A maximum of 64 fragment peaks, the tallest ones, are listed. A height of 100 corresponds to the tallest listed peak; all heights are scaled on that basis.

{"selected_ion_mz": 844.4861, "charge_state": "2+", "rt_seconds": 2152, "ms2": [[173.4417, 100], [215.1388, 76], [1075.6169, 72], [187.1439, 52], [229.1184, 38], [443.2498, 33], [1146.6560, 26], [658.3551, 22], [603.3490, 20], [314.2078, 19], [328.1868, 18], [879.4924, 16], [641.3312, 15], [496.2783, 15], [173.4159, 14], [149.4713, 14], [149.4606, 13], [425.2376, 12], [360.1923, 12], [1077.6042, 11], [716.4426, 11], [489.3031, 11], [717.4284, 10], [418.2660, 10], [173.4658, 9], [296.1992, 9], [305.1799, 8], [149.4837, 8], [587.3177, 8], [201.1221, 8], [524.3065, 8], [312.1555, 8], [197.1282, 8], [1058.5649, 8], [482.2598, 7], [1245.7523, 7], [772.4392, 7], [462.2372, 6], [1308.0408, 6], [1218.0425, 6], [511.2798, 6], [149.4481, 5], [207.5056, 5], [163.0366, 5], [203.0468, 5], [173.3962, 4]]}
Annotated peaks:
305.1799 y3 +TGK
418.2660 y4 +L
489.3031 y5 +A
603.3490 y6 +N
879.4924 y8 +YL
1075.6169 y10 +PV
1146.6560 y11 +A
215.1388 b2 +TL
314.2078 b3 +V
443.2498 b4 +E
197.1282 b2-H2O
296.1992 b3-H2O
425.2376 b4-H2O
524.3065 b5-H2O
187.1439 a2
201.1221 internal-VE-CO
229.1184 internal-VE
328.1868 internal-VEV
360.1923 internal-PVY
462.2372 internal-YLNA
587.3177 internal-PVYLN
658.3551 internal-PVYLNA
First choice: TLVEVAPVYLNALTGK, probability 99%
Mods: none; Elemental formula: C78H130N18O23; Calculated monoisotopic mass: 1686.9556 Da; Share of listed intensity explained: 62%; Organism: Clostridioides difficile; Neutral mass: 1686.958 Da; Residues the ladder does not order: T1-L2, P7-V8, Y9-L10, T14-K16

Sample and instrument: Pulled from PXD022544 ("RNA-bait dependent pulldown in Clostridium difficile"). The sample derives from Clostridioides difficile 630. RNA-binding proteins of Clostridium difficile strain 630 were captured from cell lysate with biotinylated bait RNAs on streptavidin beads and identified by mass spectrometry. The sample: strain: 630; material: cell lysate; extract: RNA-bait pull-down eluate (streptavidin beads). Peptides were generated by digestion with trypsin. Spectra were acquired by HCD fragmentation; the instrument was Orbitrap Fusion.